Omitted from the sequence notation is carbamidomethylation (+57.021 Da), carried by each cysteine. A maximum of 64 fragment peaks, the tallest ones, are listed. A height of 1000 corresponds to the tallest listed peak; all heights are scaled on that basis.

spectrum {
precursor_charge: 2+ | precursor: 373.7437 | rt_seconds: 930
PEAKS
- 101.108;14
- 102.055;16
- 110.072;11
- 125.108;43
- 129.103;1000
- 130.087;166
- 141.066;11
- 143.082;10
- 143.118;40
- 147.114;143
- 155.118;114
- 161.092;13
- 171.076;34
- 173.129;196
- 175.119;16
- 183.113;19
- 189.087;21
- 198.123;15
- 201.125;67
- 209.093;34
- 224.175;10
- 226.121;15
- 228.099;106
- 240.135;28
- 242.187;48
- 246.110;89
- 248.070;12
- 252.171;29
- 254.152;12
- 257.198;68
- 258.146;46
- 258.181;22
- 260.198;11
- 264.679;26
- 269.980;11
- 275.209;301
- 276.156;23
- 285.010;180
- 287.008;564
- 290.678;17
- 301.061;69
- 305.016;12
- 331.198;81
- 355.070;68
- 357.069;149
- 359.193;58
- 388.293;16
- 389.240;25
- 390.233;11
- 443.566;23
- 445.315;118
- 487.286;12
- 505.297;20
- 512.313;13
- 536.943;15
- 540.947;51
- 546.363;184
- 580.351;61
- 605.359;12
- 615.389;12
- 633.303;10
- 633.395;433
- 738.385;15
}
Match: LSTGIKK
Probability: 98%
Next best: -
Calculated mass: 745.4698 Da; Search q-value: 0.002; Residues the ladder does not order: none
Annotated peaks: 101.11 Imm-K, 129.10 y1-18, 130.09 y1-17, 147.11 y1, 173.13 a2, 183.11 b2-18, 201.13 b2, 228.10 internal-STG-18, 246.11 internal-STG, 257.20 y2-18, 258.18 y2-17, 264.68 y5-18(2+), 275.21 y2, 331.20 a4, 359.19 b4, 388.29 y3, 445.32 y4, 546.36 y5, 615.39 y6-18, 633.40 y6

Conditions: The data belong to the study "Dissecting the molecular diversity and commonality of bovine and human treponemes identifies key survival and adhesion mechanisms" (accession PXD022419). Experimental condition: material: cell pellet. Protease for the digest: trypsin. Measured on Q Exactive.